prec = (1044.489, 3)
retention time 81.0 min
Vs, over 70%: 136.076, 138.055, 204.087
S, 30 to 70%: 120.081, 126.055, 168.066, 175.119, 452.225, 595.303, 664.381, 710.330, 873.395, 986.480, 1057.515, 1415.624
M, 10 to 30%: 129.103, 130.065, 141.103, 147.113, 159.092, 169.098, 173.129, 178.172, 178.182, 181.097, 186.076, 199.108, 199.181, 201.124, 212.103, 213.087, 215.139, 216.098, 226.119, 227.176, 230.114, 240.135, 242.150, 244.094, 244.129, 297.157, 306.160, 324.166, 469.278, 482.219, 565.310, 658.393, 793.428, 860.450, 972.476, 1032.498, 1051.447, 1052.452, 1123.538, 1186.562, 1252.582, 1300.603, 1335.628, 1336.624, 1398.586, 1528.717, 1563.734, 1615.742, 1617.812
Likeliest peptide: SVHQLVENTDETYSIDNEALYDIC[Carbamidomethyl]FR
ID confidence: 0.99
Modified residues: carbamidomethylation on C24; Observed mass: 3130.445 Da; Cleavage: one end was not made by the enzyme; Residues whose order the peaks leave open: S1-H3, N8-D10, T12-Y13, C24-F25
Fragment annotation:
120.081: imm. F
136.076: imm. Y
169.098: b2-H2O
173.129: internal SI-CO
175.119: y1
201.124: internal SI
216.098: internal NT
242.150: internal QL
244.094: internal EN
306.160: b3-H2O
324.166: b3
452.225: b4
482.219: y3
565.310: b5
595.303: y4
664.381: b6
710.330: y5
793.428: b7
873.395: y6
986.480: y7
1057.515: y8
1123.538: b10
1186.562: y9
1252.582: b11
1300.603: y10
1335.628: b12-H2O
1336.624: b12-H2O 13C
1415.624: y11
1528.717: y12
1615.742: y13

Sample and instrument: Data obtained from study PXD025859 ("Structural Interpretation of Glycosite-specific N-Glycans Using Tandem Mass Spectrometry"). Recorded for this sample: organism: Mus musculus; material: brain; treatment: hexosaminidase. The digesting enzyme was trypsin. Mass spectrometer: Orbitrap Fusion Lumos. Fragmentation method: HCD.